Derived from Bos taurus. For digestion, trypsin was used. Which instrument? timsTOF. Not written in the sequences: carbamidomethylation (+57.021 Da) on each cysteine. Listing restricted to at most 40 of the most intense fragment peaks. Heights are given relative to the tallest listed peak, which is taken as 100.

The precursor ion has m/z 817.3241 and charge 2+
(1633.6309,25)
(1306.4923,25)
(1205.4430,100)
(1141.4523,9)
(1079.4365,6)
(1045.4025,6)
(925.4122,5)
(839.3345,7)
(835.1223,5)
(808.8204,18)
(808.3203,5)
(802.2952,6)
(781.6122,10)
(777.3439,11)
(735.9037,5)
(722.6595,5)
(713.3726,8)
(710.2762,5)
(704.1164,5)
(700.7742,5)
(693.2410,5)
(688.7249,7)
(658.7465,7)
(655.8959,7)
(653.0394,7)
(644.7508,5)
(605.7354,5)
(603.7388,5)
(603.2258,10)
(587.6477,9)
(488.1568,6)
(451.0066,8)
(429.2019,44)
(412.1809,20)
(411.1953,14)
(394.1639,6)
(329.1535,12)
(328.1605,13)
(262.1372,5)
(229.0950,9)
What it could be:
#1 NNVTPDM(ox)M(ox)EEMYK	weak
#2 NNVTPDMM(ox)EEM(ox)YK	very weak
#3 NNVTPDM(ox)MEEM(ox)YK	very weak
The site of the modification is ambiguous.
Neutral mass: 1632.634 Da
Explained peaks (best match): y9 (1205.4430), y9(2+) (603.2258), y10 (1306.4923), b2 (229.0950), b3 (328.1605), b4 (429.2019), y9-CH4SO (1141.4523), y10-H2O(2+) (644.7508), b4-H2O (411.1953), b4-NH3 (412.1809), precursor-H2O(2+) (808.3203), precursor-NH3(2+) (808.8204)